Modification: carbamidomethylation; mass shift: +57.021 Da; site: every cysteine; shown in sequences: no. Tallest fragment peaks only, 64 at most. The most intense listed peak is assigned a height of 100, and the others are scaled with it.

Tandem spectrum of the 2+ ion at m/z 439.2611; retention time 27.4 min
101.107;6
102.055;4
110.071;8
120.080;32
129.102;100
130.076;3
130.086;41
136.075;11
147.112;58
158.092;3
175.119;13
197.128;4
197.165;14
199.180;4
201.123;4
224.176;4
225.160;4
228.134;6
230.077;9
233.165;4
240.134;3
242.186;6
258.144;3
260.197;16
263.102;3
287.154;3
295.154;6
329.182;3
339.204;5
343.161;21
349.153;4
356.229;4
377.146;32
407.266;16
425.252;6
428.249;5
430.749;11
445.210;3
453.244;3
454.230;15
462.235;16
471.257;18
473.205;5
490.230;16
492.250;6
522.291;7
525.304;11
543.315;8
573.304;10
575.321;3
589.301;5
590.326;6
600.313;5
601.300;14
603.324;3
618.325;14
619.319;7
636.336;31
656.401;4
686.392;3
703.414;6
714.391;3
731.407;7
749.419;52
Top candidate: KLNDFIK
Posterior probability: 50%
Not ruled out: KLNDFLK, 50%
Neutral mass: 876.508 Da
What each peak is (first sequence): 101.107 a1, 120.080 imm(F), 129.102 y1-H2O, 130.086 y1-NH3, 147.112 y1, 224.176 b2-H2O, 225.160 b2-NH3, 228.134 int. LN, 230.077 int. ND, 242.186 b2, 260.197 y2, 263.102 int. DF, 339.204 b3-NH3, 343.161 int. LND, 356.229 b3, 377.146 int. NDF, 407.266 y3, 430.749 precursor-NH3++, 453.244 b4-H2O, 454.230 b4-NH3, 471.257 b4, 490.230 int. LNDF, 522.291 y4, 590.326 a5, 600.313 b5-H2O, 601.300 b5-NH3, 618.325 b5, 636.336 y5, 703.414 a6, 731.407 b6, 749.419 y6

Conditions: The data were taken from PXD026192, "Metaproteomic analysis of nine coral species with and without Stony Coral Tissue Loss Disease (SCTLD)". Conditions of this sample: organism: Dichocoenia stokesii; material: coral nubbin (tissue with skeleton). Digestion protease: trypsin. The peptides were measured on Orbitrap Fusion Lumos.